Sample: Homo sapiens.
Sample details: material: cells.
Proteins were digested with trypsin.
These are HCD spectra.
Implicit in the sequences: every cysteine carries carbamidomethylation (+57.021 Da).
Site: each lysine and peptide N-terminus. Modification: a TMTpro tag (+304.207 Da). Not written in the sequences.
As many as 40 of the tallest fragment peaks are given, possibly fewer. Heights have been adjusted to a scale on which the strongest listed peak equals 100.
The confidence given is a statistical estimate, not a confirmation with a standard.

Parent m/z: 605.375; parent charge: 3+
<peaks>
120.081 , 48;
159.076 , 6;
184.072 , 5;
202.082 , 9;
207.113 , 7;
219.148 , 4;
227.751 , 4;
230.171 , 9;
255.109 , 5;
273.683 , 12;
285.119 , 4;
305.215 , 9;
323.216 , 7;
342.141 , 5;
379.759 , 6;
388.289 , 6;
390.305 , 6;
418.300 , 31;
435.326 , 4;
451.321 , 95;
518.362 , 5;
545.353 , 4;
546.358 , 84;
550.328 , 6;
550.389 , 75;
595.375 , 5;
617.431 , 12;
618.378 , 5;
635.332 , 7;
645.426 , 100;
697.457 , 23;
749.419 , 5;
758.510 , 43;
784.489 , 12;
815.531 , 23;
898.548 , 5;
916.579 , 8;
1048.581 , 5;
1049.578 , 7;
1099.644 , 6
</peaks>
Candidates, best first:
- LQVLGTNSFVK (very high)
Modifications: only the fixed ones
Calculated mass: 1813.0959 Da
Cleavages seen: 10 of 10
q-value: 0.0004
Source protein: Protein EFR3 homolog A (EFR3A, Q14156)
Protein positions: 115-125
Taxon: Homo sapiens
Precursor neutral mass: 1813.103 Da
Ions assigned:
  645.426 b3
  451.321 y1
  546.358 b2
  550.389 y2
  120.081 immonium F
  758.510 b4
  418.300 b1
  815.531 b5
  697.457 y3
  617.431 a3
  784.489 y4
  202.082 int. NS
  305.215 whole tag
  916.579 b6
  159.076 int. GT
  1099.644 b8-H2O
  390.305 a1
  184.072 int. NS-H2O
  518.362 a2